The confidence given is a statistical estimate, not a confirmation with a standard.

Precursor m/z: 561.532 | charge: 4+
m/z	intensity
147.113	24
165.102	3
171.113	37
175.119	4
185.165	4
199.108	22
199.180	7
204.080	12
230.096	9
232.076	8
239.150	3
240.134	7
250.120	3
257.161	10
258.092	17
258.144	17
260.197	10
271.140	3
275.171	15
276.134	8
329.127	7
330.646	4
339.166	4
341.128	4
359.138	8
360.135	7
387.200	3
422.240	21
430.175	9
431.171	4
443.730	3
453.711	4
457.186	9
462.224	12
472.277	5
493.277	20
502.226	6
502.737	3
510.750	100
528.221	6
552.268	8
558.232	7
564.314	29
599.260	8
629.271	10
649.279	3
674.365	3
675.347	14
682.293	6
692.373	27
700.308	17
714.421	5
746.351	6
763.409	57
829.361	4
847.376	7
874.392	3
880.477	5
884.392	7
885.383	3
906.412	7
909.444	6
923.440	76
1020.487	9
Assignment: IIHGQHEAVNFIC(cam)DHPDIK, probability 0.60
Ion assignments:
147.11	y1
260.20	y2
199.18	a2
884.39	y7
472.28	y4
443.73	b8 2+

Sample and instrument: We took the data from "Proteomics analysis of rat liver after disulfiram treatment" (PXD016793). The analysed material came from Rattus norvegicus. Experimental condition: strain: Sprague-Dawley; material: liver; treatment: none (standard diet alone); dose: 0 mg/kg body weight; medium: standard diet; time: 12 weeks. Proteins were proteolysed with trypsin. The spectra come from Q Exactive, and fragmentation was by HCD.